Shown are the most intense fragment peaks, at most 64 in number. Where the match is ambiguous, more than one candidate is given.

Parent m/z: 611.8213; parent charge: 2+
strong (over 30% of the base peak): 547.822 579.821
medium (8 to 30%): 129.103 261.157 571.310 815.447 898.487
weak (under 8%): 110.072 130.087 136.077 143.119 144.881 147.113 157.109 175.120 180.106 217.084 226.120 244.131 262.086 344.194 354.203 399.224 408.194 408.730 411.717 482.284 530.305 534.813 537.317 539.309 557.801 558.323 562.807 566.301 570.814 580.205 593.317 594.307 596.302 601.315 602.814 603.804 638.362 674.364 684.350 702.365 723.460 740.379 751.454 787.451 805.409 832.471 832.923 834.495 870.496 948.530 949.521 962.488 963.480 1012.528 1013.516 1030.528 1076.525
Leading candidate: RM[Oxidation]PSITLM[Oxidation]NK
Assignment confidence: high
Share of listed intensity explained: 61%
Bond coverage: 5 of 9
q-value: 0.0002
Protein's organism: Acididesulfobacillus acetoxydans
Precursor neutral mass: 1221.628 Da
Stretches of unproven order: R1-I5
Peak labels:
147.11 y1
261.16 y2
408.19 y3
601.32 b5
702.37 b6
815.45 b7
962.49 b8
1076.53 b9
129.10 y1-H2O
130.09 y1-NH3
244.13 y2-NH3
344.19 y3-CH4SO
558.32 y5-CH4SO
805.41 y7-NH3
537.32 b5-CH4SO
638.36 b6-CH4SO
684.35 b6-H2O
751.45 b7-CH4SO
399.22 b7-H2O^2
898.49 b8-CH4SO
1012.53 b9-CH4SO
674.36 a6
787.45 a7
579.82 p-CH4SO^2
602.81 p-H2O^2

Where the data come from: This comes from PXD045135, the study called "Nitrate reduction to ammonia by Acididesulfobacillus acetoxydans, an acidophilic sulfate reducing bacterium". This sample is of Acididesulfobacillus acetoxydans origin. Sample conditions: strain: DSM 29876; material: cells; medium: anoxic basal medium with glycerol and yeast extract; time: mid-exponential phase; treatment: sulfate as electron acceptor (20 mM sulfate). The digest was prepared with trypsin. Spectra were recorded on Orbitrap Exploris 480 using HCD fragmentation.